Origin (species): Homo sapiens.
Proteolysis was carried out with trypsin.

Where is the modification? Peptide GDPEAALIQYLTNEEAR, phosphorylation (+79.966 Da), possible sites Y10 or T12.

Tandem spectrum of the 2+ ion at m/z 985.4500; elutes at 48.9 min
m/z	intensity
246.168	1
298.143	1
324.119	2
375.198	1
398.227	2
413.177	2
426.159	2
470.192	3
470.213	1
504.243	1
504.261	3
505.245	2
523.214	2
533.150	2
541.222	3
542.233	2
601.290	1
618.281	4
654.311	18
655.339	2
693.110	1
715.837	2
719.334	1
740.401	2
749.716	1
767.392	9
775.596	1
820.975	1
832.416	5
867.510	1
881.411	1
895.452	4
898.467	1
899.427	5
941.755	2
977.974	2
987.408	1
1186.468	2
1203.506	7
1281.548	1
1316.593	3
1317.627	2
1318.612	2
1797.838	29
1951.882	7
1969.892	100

Agreement with y6 at 719.334 and y7 at 832.416 is found for Y10 but not for T12. Modified at Y10: GDPEAALIQY[+79.9663]LTNEEAR.

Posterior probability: 0.99
Fragment ions: 375.198: y3 | 470.192: b5 | 504.243: y4 | 523.214: b6-H2O | 541.222: b6 | 618.281: y5 | 654.311: b7 | 719.334: y6 | 767.392: b8 | 832.416: y7 | 895.452: b9 | 899.427: y15^2+ | 1186.468: y9-NH3 | 1203.506: y9 | 1316.593: y10 | 1797.838: y15 | 1969.892: p